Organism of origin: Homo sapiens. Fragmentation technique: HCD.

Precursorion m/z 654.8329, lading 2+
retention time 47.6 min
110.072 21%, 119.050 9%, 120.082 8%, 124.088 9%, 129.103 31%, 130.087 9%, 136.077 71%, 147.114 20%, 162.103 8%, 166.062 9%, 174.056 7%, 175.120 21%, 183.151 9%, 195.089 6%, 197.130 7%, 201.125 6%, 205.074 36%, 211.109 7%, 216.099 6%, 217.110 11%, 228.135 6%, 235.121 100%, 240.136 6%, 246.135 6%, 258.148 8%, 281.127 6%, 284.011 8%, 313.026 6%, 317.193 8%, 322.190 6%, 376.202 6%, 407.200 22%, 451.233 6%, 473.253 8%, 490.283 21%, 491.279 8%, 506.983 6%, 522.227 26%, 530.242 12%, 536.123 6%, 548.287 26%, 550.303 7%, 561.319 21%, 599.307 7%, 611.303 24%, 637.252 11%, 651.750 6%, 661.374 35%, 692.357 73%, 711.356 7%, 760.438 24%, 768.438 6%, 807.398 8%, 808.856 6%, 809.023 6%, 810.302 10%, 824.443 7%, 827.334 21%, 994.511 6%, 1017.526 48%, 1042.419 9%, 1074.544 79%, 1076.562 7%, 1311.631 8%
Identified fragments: 110.072 immonium H, 120.082 immonium F, 175.120 y1, 195.089 internal HG, 217.110 b2-H2O, 235.121 b2, 376.202 y3-NH3, 473.253 y4-NH3, 490.283 y4, 561.319 y5, 599.307 b6-H2O, 692.357 y6, 807.398 y7, 1017.526 y9, 1074.544 y10
Best hit: PHGPLDMAPFAR
ID confidence: firm, 99%
Calculated monoisotopic mass: 1307.6445 Da | Precursor error: +5.2 ppm | Bond coverage: 7 of 11 | Protein: Sesquipedalian-1 (PHETA1, Q8N4B1) | Position in protein: 215-226 | Protein's organism: Homo sapiens | Neutral mass: 1307.651 Da | Residues whose order the peaks leave open: P1-H2, P4-L5, P9-A11